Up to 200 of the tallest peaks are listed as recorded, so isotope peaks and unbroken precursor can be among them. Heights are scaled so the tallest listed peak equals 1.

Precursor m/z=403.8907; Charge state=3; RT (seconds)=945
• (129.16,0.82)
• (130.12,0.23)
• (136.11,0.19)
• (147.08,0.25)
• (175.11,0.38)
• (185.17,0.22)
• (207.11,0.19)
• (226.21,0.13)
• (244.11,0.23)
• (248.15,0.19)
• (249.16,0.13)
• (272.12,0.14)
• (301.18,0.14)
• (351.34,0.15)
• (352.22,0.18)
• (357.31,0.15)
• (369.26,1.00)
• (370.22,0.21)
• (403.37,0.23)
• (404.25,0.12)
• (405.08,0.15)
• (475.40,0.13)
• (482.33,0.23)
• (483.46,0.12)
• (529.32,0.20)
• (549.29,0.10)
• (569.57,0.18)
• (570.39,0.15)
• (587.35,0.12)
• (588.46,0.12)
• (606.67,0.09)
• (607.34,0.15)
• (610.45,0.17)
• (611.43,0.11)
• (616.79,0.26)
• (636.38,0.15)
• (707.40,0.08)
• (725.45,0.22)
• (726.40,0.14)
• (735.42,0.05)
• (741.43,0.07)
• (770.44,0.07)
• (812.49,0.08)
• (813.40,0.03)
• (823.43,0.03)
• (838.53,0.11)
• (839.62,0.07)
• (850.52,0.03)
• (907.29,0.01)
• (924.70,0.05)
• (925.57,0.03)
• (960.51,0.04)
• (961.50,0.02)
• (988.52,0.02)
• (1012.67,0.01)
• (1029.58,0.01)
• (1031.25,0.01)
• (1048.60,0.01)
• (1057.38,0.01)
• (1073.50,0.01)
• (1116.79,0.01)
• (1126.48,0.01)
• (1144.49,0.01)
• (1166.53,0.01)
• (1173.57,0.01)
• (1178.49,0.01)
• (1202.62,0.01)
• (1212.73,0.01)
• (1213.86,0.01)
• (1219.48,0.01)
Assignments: 175.11 y1; 272.12 y2; 369.26 y3; 185.17 y3^2; 482.33 y4; 610.45 y5; 725.45 y6; 838.53 y7; 129.16 b2; 244.11 b3; 352.22 y3-NH3; 707.40 y6-H2O; 823.43 b8-H2O; 370.22 y3 isotope; 839.62 y7 isotope
Candidate peptides:
#1 AGDQLDKIPPR (confident)
Modified residues: none
Molecular formula: C52H88N16O17
Precursor mass error: -0.9 ppm
Intensity explained: 46%
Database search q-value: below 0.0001
Taxon: Mus musculus
Neutral mass: 1208.650 Da
Stretches of unproven order: A1-G2

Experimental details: The sample derives from Mus musculus. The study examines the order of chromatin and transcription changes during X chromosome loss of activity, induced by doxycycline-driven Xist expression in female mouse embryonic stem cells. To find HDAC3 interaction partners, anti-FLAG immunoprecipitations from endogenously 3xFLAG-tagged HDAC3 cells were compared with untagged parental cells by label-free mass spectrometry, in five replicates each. Conditions of this sample: strain: TX1072 female embryonic stem cell line or derived clone; material: embryonic stem cell nuclear extract; extract: anti-FLAG immunoprecipitation, on-bead digest. Protein digestion was performed with trypsin. Spectra were acquired by HCD fragmentation; the instrument was Orbitrap Fusion. Fragments were measured at unit resolution, so match them within 0.5 m/z.